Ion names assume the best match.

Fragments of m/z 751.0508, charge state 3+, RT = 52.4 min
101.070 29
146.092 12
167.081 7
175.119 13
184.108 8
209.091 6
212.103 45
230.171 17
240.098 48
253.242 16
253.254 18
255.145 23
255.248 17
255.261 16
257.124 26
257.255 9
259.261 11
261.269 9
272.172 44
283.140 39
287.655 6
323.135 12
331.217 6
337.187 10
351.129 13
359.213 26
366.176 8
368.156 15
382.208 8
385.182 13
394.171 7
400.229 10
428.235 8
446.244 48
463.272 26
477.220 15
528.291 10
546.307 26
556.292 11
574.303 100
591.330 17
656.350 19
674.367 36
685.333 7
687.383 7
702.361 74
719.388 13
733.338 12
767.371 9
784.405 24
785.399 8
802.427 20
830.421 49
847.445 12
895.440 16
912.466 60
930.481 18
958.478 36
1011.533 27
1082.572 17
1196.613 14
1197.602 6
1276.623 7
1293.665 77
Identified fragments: Imm-Q (101.070), y1 (175.119), int. PN-CO (184.108), int. PN (212.103), cleaved tag (230.171), y2-NH3 (255.145), int. QQ (257.124), y2 (272.172), int. PNA (283.140), a1 (331.217), b1 (359.213), int. PNAV (382.208), int. QQQ (385.182), y3 (400.229), b2-H2O (428.235), b2 (446.244), y4 (528.291), a3 (546.307), b3-H2O (556.292), b3 (574.303), y5 (656.350), a4 (674.367), b4-NH3 (685.333), b4 (702.361), y6 (784.405), a5 (802.427), b5 (830.421), y7-NH3 (895.440), y7 (912.466), a6 (930.481), b6 (958.478), y8 (1011.533), y9 (1082.572), y10 (1196.613), y11 (1293.665)
Likeliest peptide: [TMT6plex]-ESQQQQPNAVQQQQQPR
Confidence in the match: 99%
Not ruled out: -
Chemical formula: C89[13C]4H152N31[15N]O33
Monoisotopic mass: 2250.1304 Da
Intensity explained: 73%
Bonds covered: 16 of 16
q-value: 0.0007
Organism: Mytilus galloprovincialis
Precursor neutral mass: 2250.131 Da
Order not shown by the fragments: none

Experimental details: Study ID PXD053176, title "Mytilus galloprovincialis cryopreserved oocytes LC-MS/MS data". The sample analysed here came from Mytilus galloprovincialis. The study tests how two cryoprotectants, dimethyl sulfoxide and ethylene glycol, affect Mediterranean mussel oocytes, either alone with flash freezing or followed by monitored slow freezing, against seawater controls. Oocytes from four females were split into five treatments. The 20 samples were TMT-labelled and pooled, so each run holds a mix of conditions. Experimental condition: material: oocytes; multiplexed conditions: seawater control, DMSO 1.5 M, ethylene glycol 1.5 M, each cryoprotectant with flash freezing or monitored slow freezing; fraction: 1. The peptides come from proteins digested with trypsin. The measurements were made on LTQ Orbitrap Elite.